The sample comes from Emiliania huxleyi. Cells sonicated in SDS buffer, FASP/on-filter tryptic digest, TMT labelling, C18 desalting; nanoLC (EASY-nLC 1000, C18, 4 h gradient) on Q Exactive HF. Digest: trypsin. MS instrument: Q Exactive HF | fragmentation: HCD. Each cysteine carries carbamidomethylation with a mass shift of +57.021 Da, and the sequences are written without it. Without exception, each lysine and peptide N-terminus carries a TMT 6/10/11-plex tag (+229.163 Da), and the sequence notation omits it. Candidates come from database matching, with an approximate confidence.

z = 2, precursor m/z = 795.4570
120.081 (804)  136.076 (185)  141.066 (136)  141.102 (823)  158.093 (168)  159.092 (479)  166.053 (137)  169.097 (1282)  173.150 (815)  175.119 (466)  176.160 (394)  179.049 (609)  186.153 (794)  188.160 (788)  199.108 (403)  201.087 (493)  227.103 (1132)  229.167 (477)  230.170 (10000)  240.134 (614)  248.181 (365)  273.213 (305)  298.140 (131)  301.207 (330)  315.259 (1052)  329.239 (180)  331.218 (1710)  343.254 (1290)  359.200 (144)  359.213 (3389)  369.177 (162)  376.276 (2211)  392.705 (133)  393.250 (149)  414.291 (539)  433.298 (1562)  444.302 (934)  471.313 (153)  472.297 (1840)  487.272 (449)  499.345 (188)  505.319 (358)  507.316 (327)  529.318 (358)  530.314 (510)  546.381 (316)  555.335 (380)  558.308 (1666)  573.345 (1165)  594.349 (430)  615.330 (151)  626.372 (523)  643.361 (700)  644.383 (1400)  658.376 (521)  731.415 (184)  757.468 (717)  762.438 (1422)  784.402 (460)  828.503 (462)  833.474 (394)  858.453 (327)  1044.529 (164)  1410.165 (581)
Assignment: LAGGDTNWIGK
Chance of being right: 0.99
Modified residues: only the fixed ones
Chemical formula: C66[13C]8H118N16[15N]2O20
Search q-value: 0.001
Measured neutral mass: 1588.899 Da
Fragment ions: y1 376.276; y2 433.298; y3 546.381; b1 343.254; b2 414.291; b3 471.313; b5 643.361; b7 858.453; b8 1044.529; y10-H2O++ 615.330; a1 315.259; immonium W 159.092; intact tag 230.170